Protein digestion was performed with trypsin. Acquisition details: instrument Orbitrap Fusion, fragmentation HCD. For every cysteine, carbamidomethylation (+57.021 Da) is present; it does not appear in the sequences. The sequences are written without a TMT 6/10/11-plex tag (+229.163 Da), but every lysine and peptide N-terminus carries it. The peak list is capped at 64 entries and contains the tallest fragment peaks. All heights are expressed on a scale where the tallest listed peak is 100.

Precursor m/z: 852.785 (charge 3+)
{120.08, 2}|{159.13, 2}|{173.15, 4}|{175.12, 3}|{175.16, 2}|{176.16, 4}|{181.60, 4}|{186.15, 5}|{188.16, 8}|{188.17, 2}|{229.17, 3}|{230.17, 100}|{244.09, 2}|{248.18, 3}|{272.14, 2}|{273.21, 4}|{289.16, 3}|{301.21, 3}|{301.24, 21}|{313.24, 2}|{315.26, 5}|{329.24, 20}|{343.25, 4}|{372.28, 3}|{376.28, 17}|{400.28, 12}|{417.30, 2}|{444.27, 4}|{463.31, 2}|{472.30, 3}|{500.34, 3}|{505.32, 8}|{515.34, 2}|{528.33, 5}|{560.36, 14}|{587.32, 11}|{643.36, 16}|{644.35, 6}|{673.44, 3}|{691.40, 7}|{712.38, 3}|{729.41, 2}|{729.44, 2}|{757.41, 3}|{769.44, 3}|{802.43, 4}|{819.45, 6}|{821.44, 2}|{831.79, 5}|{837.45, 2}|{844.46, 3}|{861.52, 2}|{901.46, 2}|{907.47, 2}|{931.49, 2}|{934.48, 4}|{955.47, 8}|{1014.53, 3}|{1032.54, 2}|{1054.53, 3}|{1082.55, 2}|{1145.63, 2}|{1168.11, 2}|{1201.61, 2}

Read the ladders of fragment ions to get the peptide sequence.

Given a precursor m/z of 852.785 and a charge of 3+, the neutral mass equals 2555.333 Da.

The y series is read from the C-terminus and starts from water plus a proton (19.018):
y1 376.28: +357.26 = K(+229.16)
y2 505.32: +129.04 = E
y3 691.40: +186.08 = W
y4 819.45: +128.05 = Q
y5 934.48: +115.03 = D
Delta mass, final y ion to intact peptide (MH+): 1621.86 = an unread stretch

Beginning at a proton (1.007), read the b ions from the N-terminus:
b1 329.24: +328.23 = V with the terminal +229.16
b2 400.28: +71.04 = A
b3 528.33: +128.05 = Q
b4 643.36: +115.03 = D
b5 757.41: +114.05 = N

The complement of y 934.48 lies 865.46 from b 757.41: an unread stretch

Partial sequence: VAQDN[gap 865.46]DQWEK.

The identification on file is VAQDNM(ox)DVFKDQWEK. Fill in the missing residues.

865.46 Da is M(ox)DVFK(tmt), whose residues add up to 865.457.
Whole peptide: calculated 2555.330 Da, measured 2555.333.

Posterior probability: 99%
Peak assignments:
  120.08 F immonium
  230.17 whole tag
  301.24 a1
  329.24 b1
  372.28 a2
  376.28 y1
  400.28 b2
  500.34 a3
  505.32 y2
  528.33 b3
  643.36 b4
  691.40 y3
  729.41 a5
  757.41 b5
  769.44 y8²⁺
  802.43 y4-NH3
  819.45 y4
  934.48 y5
  955.47 b7-CH4SO
  1054.53 b8-CH4SO
  1201.61 b9-CH4SO